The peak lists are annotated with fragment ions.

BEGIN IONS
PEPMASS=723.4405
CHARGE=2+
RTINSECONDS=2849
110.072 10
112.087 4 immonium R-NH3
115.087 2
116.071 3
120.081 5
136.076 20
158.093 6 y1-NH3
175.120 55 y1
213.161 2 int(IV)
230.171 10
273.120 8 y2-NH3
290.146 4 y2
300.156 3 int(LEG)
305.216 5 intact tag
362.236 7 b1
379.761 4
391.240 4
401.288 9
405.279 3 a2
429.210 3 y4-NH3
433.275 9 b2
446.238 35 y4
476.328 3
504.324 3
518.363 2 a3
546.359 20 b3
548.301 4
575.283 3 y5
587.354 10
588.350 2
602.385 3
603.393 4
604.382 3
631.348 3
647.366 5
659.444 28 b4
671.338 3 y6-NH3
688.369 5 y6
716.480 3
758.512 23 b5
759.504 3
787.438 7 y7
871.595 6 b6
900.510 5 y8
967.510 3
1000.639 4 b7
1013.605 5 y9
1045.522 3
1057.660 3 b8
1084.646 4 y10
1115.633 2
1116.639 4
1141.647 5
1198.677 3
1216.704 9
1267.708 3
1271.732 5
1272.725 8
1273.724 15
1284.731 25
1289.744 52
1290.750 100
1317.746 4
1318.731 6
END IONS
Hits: {"[TMTpro]-GALIVLEGVDR": 0.99}
PTMs: a TMTpro tag on the N-terminus; Calculated mass: 1444.8574 Da; Error: +6.2 ppm; Intensity explained: 42%; Bonds covered: 10 of 10; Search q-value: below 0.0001; Observed mass: 1444.866 Da

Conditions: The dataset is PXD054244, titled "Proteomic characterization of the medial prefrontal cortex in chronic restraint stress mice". Biological source: Mus musculus. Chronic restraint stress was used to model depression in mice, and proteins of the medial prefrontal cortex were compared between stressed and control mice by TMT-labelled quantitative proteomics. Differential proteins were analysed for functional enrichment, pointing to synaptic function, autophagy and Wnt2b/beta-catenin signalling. Experimental condition: material: medial prefrontal cortex. The enzyme used for digestion was trypsin. Note that the instrument was Orbitrap Fusion Lumos.